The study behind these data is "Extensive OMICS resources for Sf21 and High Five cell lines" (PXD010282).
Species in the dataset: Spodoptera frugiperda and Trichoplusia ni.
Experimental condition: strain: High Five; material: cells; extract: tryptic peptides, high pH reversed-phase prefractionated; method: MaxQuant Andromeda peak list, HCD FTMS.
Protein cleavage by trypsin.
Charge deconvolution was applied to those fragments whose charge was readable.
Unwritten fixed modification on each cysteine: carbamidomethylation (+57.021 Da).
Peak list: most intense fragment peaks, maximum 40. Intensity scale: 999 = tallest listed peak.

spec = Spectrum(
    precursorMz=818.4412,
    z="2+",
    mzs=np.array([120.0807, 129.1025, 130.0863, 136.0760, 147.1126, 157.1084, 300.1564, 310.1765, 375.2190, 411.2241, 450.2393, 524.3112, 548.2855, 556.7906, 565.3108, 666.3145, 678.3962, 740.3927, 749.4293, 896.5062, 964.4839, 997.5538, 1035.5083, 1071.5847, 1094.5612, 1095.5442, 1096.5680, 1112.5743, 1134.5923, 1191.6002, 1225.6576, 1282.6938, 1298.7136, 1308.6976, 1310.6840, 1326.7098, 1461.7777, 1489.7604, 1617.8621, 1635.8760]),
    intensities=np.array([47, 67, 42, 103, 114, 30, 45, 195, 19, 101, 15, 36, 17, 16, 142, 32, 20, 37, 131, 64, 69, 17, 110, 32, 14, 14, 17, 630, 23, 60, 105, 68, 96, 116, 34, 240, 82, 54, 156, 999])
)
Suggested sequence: RPPVDLAFTDLTYK [firm, 99%]
Calculated mass: 1634.8668 Da; Precursor mass error: +0.6 ppm; Explained intensity: 85%; Bond coverage: 9 of 13; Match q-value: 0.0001; Precursor neutral mass: 1634.868 Da; Order taken from the database: R1-D5
Marked peaks: {"F immonium": 120.0807, "y1-H2O": 129.1025, "y1-NH3": 130.0863, "Y immonium": 136.0760, "y1": 147.1126, "internal-DLA": 300.1564, "y2": 310.1765, "b7^2+": 375.2190, "y3": 411.2241, "y4": 524.3112, "b5-NH3": 548.2855, "b10^2+": 556.7906, "b5": 565.3108, "b6": 678.3962, "y6": 740.3927, "b7": 749.4293, "b8": 896.5062, "b9": 997.5538, "y9": 1071.5847, "b10-H2O": 1094.5612, "b10-NH3": 1095.5442, "b10": 1112.5743, "b11": 1225.6576, "a12": 1298.7136, "b12-H2O": 1308.6976, "b12": 1326.7098, "y13-H2O": 1461.7777, "b13": 1489.7604, "precursor": 1635.8760}